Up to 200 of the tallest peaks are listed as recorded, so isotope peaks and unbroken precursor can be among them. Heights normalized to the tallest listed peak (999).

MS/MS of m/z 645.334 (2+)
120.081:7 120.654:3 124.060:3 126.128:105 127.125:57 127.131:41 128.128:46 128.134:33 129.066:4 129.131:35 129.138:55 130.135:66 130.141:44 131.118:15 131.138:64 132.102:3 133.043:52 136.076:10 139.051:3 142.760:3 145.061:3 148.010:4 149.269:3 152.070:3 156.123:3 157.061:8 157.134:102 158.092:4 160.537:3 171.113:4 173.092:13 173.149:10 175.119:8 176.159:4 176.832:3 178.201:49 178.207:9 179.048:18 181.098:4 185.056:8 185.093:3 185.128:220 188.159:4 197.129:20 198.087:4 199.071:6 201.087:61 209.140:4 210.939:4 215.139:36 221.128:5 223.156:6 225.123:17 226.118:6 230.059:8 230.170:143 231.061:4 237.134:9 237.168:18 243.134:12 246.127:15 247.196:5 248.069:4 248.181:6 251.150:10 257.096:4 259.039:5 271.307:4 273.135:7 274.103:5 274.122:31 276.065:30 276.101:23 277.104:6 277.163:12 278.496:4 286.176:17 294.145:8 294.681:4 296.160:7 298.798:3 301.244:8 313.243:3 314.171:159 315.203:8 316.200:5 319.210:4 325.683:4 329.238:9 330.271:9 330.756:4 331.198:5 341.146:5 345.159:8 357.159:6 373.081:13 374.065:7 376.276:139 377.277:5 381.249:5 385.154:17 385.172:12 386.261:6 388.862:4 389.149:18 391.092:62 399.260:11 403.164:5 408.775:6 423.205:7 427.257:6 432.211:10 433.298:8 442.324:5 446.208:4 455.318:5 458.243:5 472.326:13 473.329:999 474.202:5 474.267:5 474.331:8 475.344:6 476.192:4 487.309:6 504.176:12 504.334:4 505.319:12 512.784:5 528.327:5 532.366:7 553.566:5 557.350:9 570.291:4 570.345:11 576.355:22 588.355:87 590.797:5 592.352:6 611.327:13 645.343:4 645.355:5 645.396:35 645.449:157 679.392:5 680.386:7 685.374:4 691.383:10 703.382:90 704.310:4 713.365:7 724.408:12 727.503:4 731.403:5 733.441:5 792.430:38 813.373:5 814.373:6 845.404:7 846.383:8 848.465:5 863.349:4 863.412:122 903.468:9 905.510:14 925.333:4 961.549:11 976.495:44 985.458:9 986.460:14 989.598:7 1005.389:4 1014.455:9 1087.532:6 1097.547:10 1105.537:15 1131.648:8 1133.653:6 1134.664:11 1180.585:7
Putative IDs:
1) IAELC[Carbamidomethyl]DDPK[TMT6plex], 99%
Modified residues: carbamidomethylation on C5 and a TMT 6/10/11-plex tag on K9
Elemental formula: C52[13C]4H93N12[15N]O19S
Calculated monoisotopic mass: 1288.6536 Da
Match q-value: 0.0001
Protein match: Vinculin (Vcl, Q64727)
Protein positions: 418-426
Taxon: Mus musculus
Measured neutral mass: 1288.653 Da
Order not shown by the fragments: I1-A2
Labelled peaks: 126.13 = reporter, 127.13 = reporter, 127.13 = reporter, 128.13 = reporter, 128.13 = reporter, 129.13 = reporter, 129.14 = reporter, 130.14 = reporter, 130.14 = reporter, 131.14 = reporter, 133.04 = C(cam) immonium, 157.13 = a2, 173.09 = AE-CO internal, 185.13 = b2, 201.09 = AE internal, 215.14 = EL-CO internal, 225.12 = EL-H2O internal, 230.17 = intact tag, 231.06 = DD internal, 243.13 = EL internal, 246.13 = LC[Carbamidomethyl]-CO internal, 248.07 = C[Carbamidomethyl]D-CO internal, 274.12 = LC[Carbamidomethyl] internal, 276.07 = C[Carbamidomethyl]D internal, 286.18 = a3, 296.16 = b3-H2O, 314.17 = b3, 376.28 = y1, 377.28 = y1 isotope, 385.15 = ELC[Carbamidomethyl]-H2O internal, 389.15 = LC[Carbamidomethyl]D internal, 391.09 = C[Carbamidomethyl]DD internal, 399.26 = a4, 403.16 = ELC[Carbamidomethyl] internal, 423.21 = y5-H2O++, 427.26 = b4, 432.21 = y5++, 455.32 = y2-H2O, 473.33 = y2, 474.20 = AELC[Carbamidomethyl] internal, 474.33 = y2 isotope, 504.18 = LC[Carbamidomethyl]DD internal, 570.35 = y3-H2O, 588.36 = y3, 685.37 = y4-H2O, 703.38 = y4, 845.40 = y5-H2O, 846.38 = y5-NH3, 863.41 = y5, 976.50 = y6, 1087.53 = y7-H2O, 1105.54 = y7

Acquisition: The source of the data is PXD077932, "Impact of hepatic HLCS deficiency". Species of origin: Mus musculus. Conditions of this sample: run type: fraction series; material: liver; genotype: Hlcs floxed; time: 24 h fasted; tmt mix: eGFP-injected control and iCre-injected Hlcs liver knockout; fraction: 5. Peptides were produced with trypsin as the protease. The instrument in this experiment was Orbitrap Fusion Lumos; ions were fragmented by HCD.